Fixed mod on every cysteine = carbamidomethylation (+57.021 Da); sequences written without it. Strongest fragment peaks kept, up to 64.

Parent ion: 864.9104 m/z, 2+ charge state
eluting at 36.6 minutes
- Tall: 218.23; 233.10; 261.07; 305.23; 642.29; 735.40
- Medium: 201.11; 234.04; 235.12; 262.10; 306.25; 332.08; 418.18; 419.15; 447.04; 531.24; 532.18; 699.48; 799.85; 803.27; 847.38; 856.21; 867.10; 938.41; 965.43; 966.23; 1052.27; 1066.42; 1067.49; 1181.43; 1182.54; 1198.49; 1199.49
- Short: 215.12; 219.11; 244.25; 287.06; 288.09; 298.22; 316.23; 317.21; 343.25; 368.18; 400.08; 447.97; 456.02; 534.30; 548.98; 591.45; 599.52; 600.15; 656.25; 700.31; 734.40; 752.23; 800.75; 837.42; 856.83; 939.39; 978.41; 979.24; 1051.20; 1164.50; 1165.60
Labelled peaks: 218.23: y(2), 305.23: y(3), 418.18: y(4), 531.24: y(5), 965.43: y(8), 591.45: y(10)++, 642.29: y(11)++, 699.48: y(12)++, 261.07: b(2), 332.08: b(3), 447.04: b(4), 1198.49: b(10), 201.11: y(2)-NH3, 287.06: y(3)-H2O, 288.09: y(3)-NH3, 1164.50: y(10)-NH3, 233.10: a(2), 1066.42: y(9) or b(9)-NH3, 1181.43: y(10) or b(10)-NH3, 447.97: b(4) 13C
Rank 1: MEADTDTYRDLLSAK, 99%
Calculated monoisotopic mass: 1727.8036 Da; Cleavages seen: 9 of 14; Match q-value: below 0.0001; Protein match: Galactose-1-phosphate uridylyltransferase (galT, P39575); Residues: 72-86; Order taken from the database: M1-E2, D6-T7, Y8-D10, A14-K15

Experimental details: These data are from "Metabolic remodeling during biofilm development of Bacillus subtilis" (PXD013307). The sample analysed here came from Bacillus subtilis subsp. subtilis NCIB 3610 = ATCC 6051 = DSM 10. Conditions of this sample: strain: NCIB 3610; material: pellicle biofilm cells; time: 28 h. Protease: trypsin. Ions fragmented via HCD. Fragment m/z values are accurate only to about 0.5.